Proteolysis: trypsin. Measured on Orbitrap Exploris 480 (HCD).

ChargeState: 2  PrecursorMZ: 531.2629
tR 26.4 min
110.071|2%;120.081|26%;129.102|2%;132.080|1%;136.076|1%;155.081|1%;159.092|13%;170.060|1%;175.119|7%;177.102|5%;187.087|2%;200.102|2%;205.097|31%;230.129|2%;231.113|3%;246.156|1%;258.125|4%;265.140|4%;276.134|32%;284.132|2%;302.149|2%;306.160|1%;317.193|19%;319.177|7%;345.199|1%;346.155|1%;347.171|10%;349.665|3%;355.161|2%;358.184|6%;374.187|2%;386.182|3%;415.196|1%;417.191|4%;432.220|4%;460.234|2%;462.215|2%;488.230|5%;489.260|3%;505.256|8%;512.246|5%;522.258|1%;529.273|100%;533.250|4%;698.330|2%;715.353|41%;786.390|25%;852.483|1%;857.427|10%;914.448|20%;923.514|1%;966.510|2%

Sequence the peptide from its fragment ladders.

Taking the precursor at m/z 531.2629 with its charge of 2+, we get a neutral mass of 1060.511 Da.

Start at 19.018 (water plus a proton) and follow the y series from the C-terminus:
y1 175.119: +156.101 = R
y2 246.156: +71.037 = A
y3 317.193: +71.037 = A
y4 432.220: +115.027 = D
y5 529.273: +97.053 = P
y6 715.353: +186.080 = W
y7 786.390: +71.037 = A
y8 857.427: +71.037 = A
y9 914.448: +57.021 = G
Remaining mass between the last y ion and MH+: 147.07 = F

b series, N-terminal residue first, counted from a proton (1.007):
b2 205.097: +204.090 = a gap (could be F + G, in either order)
b3 276.134: +71.037 = A
b4 347.171: +71.037 = A
b5 533.250: +186.079 = W

For the matched peptide, FGAAWPDAAR, the calculated mass is 1060.509 Da.

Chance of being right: 99%
Ions assigned: 175.119 y1; 246.156 y2; 317.193 y3; 432.220 y4; 529.273 y5; 265.140 y5^2; 715.353 y6; 358.184 y6^2; 786.390 y7; 857.427 y8; 914.448 y9; 205.097 b2; 276.134 b3; 347.171 b4; 533.250 b5; 415.196 y4-17; 512.246 y5-17; 698.330 y6-17; 349.665 y6-17^2; 187.087 b2-18; 258.125 b3-18; 177.102 a2; 319.177 a4; 505.256 a5; 522.258 p-18^2; 200.102 internal GAA; 355.161 internal PDAA; 386.182 internal GAAW; 120.081 imm(F); 159.092 imm(W)